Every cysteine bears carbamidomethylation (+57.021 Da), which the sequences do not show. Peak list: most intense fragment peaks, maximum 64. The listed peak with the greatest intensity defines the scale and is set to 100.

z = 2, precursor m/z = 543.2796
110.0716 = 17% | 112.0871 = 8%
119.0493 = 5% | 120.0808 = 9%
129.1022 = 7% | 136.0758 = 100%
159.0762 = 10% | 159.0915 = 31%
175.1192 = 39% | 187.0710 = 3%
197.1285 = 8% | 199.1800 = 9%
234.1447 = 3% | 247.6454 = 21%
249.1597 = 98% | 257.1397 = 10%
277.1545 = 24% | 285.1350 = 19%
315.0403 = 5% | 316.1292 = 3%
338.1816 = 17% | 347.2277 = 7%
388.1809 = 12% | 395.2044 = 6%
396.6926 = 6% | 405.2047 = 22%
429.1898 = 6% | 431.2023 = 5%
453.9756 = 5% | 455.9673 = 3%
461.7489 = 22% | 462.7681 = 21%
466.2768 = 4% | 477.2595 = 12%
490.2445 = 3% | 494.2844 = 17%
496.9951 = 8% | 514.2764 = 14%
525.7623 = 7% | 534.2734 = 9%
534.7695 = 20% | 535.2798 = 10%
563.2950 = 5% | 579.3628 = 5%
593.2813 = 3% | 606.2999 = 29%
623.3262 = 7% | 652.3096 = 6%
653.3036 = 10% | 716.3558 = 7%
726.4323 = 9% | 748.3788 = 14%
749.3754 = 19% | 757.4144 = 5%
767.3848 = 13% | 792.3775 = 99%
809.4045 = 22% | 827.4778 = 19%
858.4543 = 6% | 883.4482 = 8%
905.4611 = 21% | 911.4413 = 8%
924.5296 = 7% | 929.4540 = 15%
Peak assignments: 175.1192 y1, 338.1816 y2, 494.2844 y3, 623.3262 y4, 809.4045 y5, 405.2047 y5++, 461.7489 y6++, 277.1545 b2, 748.3788 b5, 911.4413 b6, 477.2595 y3-NH3, 606.2999 y4-NH3, 792.3775 y5-NH3, 396.6926 y5-NH3++, 905.4611 y6-NH3, 249.1597 a2, 883.4482 a6, 534.2734 precursor-H2O++, 534.7695 precursor-NH3++, 316.1292 internal WE, 112.0871 imm R-NH3, 136.0758 imm Y, 159.0915 imm W
Assignment: YLWERYR, 99%
Calculated mass: 1084.5454 Da
Share of listed intensity explained: 64%
Neutral mass: 1084.545 Da

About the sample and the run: In terms of species, the sample is from Homo sapiens. Proteolysis: trypsin. Fragmentation = HCD.